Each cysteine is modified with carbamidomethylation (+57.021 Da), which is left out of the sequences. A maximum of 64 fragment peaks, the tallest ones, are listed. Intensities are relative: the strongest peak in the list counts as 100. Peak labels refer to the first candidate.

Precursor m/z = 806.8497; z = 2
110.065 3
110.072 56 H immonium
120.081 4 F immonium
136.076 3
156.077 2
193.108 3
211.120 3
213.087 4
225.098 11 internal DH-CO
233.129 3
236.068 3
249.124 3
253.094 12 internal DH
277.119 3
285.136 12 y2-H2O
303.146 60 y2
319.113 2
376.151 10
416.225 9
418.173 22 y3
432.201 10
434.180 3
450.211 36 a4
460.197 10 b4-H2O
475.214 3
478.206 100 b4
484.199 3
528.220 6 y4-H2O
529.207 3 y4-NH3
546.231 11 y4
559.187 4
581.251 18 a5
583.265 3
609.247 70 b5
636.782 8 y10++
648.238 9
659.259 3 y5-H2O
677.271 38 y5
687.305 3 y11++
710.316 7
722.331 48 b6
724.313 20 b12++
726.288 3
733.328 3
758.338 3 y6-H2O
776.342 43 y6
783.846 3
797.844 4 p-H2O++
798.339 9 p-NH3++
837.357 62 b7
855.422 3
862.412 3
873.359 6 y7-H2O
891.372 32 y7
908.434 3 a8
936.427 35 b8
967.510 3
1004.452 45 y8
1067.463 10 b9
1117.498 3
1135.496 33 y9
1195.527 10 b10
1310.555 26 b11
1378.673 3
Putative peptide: (pyro)-QQTHMLDVMQDHF - almost certain, 99%
Molecular formula: C69H101N19O22S2; Theoretical neutral mass: 1611.6810 Da; Intensity explained: 88%; Protein: Clusterin (CLU, P10909); Position in protein: 168-180; Neutral mass: 1611.685 Da

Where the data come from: Species: Homo sapiens. Fragmentation = HCD.